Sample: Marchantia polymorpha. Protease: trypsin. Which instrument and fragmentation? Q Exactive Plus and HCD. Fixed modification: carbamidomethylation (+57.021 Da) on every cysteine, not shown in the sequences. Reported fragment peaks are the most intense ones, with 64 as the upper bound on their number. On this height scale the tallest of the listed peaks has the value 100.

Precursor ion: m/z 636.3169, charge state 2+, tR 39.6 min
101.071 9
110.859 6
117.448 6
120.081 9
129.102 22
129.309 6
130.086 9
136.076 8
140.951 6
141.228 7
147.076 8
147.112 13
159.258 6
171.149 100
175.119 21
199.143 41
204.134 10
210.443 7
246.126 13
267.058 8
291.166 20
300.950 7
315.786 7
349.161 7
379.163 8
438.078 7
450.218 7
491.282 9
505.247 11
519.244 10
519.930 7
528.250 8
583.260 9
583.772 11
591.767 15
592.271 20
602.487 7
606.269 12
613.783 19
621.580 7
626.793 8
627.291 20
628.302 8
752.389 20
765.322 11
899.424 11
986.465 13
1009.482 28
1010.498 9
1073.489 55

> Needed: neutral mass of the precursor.
First m/z − 1.00728, then × 2: 1270.619 Da.

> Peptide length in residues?
12 amino acid residues.

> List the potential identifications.
VVSSM(ox)FNTVSGK
Est. probability: 0.99

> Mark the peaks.
a2 = 171.149, y10 = 1073.489, b2 = 199.143, y1-H2O = 129.102, y3 = 291.166, y7 = 752.389, y9 = 986.465, y1 = 147.112, y8 = 899.424, y2 = 204.134, y1-NH3 = 130.086, immonium F = 120.081, y5 = 491.282, y10-H2O 2+ = 528.250, y8 2+ = 450.218

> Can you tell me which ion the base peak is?
The annotation at m/z 171.149 is a2, which stands for the first 2 residues (VV), charge 1+, minus CO.

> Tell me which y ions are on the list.
y1, y2, y3, y5, y7, y8, y9 and y10.

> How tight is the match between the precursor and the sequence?
Theoretical m/z 636.3186; mass error -2.7 ppm.

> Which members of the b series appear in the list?
b2.